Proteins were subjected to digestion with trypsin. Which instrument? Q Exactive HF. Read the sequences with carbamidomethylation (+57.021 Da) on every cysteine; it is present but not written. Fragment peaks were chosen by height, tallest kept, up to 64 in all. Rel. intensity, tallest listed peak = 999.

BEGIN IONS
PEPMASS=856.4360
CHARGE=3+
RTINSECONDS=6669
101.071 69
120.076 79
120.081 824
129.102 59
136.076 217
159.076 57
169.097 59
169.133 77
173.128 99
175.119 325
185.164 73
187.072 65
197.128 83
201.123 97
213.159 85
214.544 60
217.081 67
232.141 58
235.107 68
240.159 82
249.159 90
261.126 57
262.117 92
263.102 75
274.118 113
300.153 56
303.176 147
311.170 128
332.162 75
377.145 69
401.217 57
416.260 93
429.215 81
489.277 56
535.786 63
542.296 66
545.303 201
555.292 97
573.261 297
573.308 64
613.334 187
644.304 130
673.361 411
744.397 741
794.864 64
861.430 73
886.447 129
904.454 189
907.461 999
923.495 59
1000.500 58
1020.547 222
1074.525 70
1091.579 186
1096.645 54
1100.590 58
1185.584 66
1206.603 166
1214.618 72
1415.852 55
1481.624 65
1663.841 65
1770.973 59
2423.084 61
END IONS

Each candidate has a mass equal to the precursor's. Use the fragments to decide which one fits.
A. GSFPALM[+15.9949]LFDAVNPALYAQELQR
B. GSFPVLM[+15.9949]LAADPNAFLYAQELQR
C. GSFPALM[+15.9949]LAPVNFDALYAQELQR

The answer is C.

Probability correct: 0.99
Fragment ions: 101.07 = Imm-Q | 120.08 = Imm-F | 136.08 = Imm-Y | 159.08 = internal DA-CO | 169.10 = internal PA | 169.13 = internal PV-CO | 175.12 = y1+ | 187.07 = internal DA | 197.13 = internal PV | 235.11 = internal SF | 261.13 = internal LM[+15.9949] | 262.12 = internal NF | 263.10 = internal FD | 274.12 = b3-H2O+ | 300.15 = internal DAL | 303.18 = y2+ | 311.17 = internal PVN | 332.16 = internal SFP | 377.15 = internal NFD | 416.26 = y3+ | 429.22 = internal PALM[+15.9949] | 542.30 = internal PALM[+15.9949]L | 545.30 = y4+ | 555.29 = b6-H2O+ | 573.26 = internal PVNFD | 573.31 = b6+ | 613.33 = internal PALM[+15.9949]LA | 644.30 = internal PVNFDA | 673.36 = y5+ | 744.40 = y6+ | 886.45 = b9-H2O+ | 904.45 = b9+ | 907.46 = y7+ | 1020.55 = y8+ | 1091.58 = y9+ | 1100.59 = b11+ | 1206.60 = y10+ | 1214.62 = b12+ | 1663.84 = y14+